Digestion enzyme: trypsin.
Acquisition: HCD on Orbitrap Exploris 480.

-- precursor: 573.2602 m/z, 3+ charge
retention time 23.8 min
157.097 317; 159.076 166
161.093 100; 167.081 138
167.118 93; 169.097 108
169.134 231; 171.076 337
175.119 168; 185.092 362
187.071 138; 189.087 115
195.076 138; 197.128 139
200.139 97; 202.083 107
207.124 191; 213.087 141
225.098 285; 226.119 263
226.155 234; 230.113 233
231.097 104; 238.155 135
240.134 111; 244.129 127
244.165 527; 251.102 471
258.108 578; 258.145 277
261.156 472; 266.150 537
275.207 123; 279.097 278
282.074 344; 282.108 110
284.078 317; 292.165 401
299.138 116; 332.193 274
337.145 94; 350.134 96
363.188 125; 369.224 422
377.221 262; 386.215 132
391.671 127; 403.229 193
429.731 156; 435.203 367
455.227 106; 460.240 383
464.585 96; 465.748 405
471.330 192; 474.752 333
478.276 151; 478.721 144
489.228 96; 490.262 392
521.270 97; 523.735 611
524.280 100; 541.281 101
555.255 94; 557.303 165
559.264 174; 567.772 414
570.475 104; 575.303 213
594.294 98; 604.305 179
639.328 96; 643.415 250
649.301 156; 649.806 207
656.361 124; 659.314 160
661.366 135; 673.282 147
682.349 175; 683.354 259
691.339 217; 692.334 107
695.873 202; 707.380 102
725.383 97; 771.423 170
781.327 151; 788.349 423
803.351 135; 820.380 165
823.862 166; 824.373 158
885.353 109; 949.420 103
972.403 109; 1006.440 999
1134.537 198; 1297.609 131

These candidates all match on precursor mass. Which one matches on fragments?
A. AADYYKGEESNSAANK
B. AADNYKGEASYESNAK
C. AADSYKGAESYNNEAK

The answer is A, AADYYKGEESNSAANK. Matched b and y fragment ions: 16 for A, 5 for B and 3 for C.

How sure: 99%
Peak assignments: 230.113 (a3), 244.129 (y2-17), 258.108 (b3), 261.156 (y2), 332.193 (y3), 350.134 (int. ADY), 403.229 (y4), 455.227 (int. YYK), 490.262 (y5), 559.264 (y11-17^2+), 567.772 (y11^2+), 604.305 (y6), 649.301 (y12^2+), 649.806 (y12^2+ isotope), 691.339 (y7), 788.349 (y14^2+), 803.351 (y8-17), 820.380 (y8), 823.862 (y15^2+), 949.420 (y9), 1006.440 (y10), 1134.537 (y11), 1297.609 (y12)